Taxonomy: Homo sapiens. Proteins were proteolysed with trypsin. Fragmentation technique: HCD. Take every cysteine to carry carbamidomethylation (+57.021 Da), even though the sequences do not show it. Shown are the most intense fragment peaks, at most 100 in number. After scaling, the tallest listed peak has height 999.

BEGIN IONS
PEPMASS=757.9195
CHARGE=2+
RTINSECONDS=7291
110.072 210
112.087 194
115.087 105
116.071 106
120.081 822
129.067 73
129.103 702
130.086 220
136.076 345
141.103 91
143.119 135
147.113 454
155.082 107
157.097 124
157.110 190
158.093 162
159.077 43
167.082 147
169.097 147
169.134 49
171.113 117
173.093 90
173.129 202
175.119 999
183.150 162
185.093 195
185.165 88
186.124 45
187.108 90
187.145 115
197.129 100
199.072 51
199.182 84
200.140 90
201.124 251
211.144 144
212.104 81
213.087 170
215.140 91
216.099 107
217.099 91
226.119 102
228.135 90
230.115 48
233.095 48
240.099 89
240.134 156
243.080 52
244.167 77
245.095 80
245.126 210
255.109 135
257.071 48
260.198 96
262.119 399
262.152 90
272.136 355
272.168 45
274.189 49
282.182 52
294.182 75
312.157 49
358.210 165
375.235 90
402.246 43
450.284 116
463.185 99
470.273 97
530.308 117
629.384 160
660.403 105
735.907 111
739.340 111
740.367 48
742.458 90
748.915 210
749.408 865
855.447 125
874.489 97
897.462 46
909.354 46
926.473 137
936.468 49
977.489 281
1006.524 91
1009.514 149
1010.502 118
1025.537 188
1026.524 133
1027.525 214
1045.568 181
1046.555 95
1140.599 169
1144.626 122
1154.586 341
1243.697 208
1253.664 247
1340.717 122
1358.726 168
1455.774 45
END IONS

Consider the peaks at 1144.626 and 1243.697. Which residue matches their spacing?
The residue matching the gap of 99.071 is valine (V), residue mass 99.068.

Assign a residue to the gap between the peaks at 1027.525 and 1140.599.
Taking the difference yields 113.074, in agreement with leucine or isoleucine (L/I), residue mass 113.084.

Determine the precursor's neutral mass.
The neutral mass is 1513.824 Da, from (m/z − 1.00728) × 2.

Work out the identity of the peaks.
mz,ion
175.119,y1
262.152,y2
375.235,y3
660.403,y6
874.489,y8
1045.568,y10
1144.626,y11
1243.697,y12
1358.726,y13
272.136,b2
470.273,b4
926.473,b9
1027.525,b10
1140.599,b11
1340.717,b13
157.110,y1-H2O
158.093,y1-NH3
245.126,y2-NH3
358.210,y3-NH3
742.458,y7-NH3
255.109,b2-NH3
739.340,b7-NH3
1009.514,b10-H2O
1010.502,b10-NH3
748.915,prec-H2O 2+
749.408,prec-NH3 2+
112.087,immonium R-NH3

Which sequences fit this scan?
RDVVGNDVATILSR (secure)